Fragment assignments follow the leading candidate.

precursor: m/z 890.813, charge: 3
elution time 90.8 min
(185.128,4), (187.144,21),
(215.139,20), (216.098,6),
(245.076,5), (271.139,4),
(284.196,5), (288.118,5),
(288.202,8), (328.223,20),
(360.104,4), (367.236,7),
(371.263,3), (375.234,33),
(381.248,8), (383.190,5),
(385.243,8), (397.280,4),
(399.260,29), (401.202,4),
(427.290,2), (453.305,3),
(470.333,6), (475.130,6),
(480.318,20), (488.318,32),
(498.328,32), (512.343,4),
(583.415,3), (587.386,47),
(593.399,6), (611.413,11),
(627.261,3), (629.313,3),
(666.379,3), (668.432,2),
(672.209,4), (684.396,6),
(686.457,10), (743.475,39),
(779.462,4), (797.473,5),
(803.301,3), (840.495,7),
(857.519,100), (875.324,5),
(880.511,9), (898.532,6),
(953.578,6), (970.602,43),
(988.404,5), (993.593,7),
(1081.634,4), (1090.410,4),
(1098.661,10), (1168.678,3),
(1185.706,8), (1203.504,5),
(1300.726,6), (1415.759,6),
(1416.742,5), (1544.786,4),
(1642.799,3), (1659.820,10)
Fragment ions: y8 857.52 | y5 587.39 | y9 970.60 | y7 743.48 | y3 375.23 | y4 488.32 | b5 498.33 | b4 399.26 | a2 187.14 | b3 328.22 | b2 215.14 | b5-18 480.32 | b6 611.41 | y6 686.46 | y15 1659.82 | y10 1098.66 | b9-18 880.51 | y2 288.20 | b4-18 381.25 | b10-18 993.59 | y8-17 840.50 | b6-18 593.40 | y13 1415.76 | y12 1300.73 | a5 470.33 | y9-17 953.58 | internal-SQ 216.10 | internal-DEDD 475.13 | internal-DE 245.08 | b8 797.47 | internal-GET 288.12 | internal-LAV 284.20 | internal-LLAV 397.28 | internal-IGET 401.20 | internal-NGV 271.14 | b8-18 779.46 | internal-DED 360.10 | internal-LA 185.13 | y14 1544.79 | y10-17 1081.63 | y15-17 1642.80 | a4 371.26 | a6 583.42 | b7 668.43
Plausible peptides:
- TLLAVIGETIDEDDSQINGVVLSIR (high, 99%)
Modifications: none | Calculated mass: 2669.4123 Da | Cleavages seen: 20 of 24 | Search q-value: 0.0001 | Protein: Eukaryotic translation initiation factor 4E (CDC33, P07260) | Residues: 133-157 | Taxon: Saccharomyces cerevisiae | Measured neutral mass: 2669.417 Da

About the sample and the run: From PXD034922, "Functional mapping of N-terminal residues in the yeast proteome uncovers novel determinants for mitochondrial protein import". The origin of the sample is Saccharomyces cerevisiae. Recorded for this sample: strain: BY4741; material: cells; genotype: ARD1-protein A tagged; treatment: bait Ard1p (NatA); extract: IgG affinity purification of translating ribosomes (sel-TRAP). Digestion was done with trypsin. Setup: Q Exactive, HCD.